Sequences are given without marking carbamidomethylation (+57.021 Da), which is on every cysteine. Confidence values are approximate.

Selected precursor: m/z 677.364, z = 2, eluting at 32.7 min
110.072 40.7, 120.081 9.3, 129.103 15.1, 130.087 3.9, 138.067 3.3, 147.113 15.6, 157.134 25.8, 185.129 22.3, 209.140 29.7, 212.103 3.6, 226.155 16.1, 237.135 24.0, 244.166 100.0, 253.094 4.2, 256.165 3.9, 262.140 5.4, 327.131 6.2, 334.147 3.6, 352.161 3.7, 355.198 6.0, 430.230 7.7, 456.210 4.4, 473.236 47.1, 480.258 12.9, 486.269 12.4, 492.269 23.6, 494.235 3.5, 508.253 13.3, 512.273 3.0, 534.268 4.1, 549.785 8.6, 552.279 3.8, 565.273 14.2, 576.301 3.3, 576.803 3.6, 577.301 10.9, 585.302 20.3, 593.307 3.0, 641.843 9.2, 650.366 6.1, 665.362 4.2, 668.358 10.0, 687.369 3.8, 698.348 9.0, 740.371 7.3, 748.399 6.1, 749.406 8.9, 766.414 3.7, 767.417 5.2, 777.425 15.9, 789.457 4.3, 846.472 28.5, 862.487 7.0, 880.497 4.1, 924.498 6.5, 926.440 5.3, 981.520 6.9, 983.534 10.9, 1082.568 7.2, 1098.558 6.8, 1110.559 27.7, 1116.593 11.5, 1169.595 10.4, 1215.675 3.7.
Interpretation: ALADHGIVFGEPK (high)
PTMs: none
Share of listed intensity explained: 68%
Backbone bonds with an ion: 11 of 12
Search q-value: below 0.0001
Protein match: Dihydrolipoyl dehydrogenase (lpdA, A0A6L9JLU2)
Location: 69-81
Ions assigned:
110.072 imm H
120.081 imm F
129.103 y(1)-H2O
130.087 y(1)-NH3
147.113 y(1)
157.134 a(2)
185.129 b(2)
226.155 y(2)-H2O
244.166 y(2)
253.094 int(DH)
256.165 b(3)
355.198 y(3)-H2O
430.230 y(4)
480.258 a(5)
492.269 y(9)++
508.253 b(5)
549.785 y(10)++
565.273 b(6)
576.301 y(11)-H2O++
576.803 y(11)-H2O++ isotope
577.301 y(5)
585.302 y(11)++
641.843 y(12)++
668.358 p-H2O++
777.425 b(8)
789.457 y(7)
846.472 y(8)
924.498 b(9)
981.520 b(10)
983.534 y(9)
1082.568 a(11)
1098.558 y(10)
1110.559 b(11)
1169.595 y(11)

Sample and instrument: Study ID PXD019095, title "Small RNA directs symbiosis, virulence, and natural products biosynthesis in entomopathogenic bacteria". The analysed material came from Photorhabdus laumondii. Cell pellets lysed in deoxycholate buffer, reduced with TCEP, alkylated with chloroacetamide, trypsin digested, desalted on C18 spin columns; nanoLC C18 30 min gradient on Q Exactive Plus, label-free quantification. The protease here was trypsin.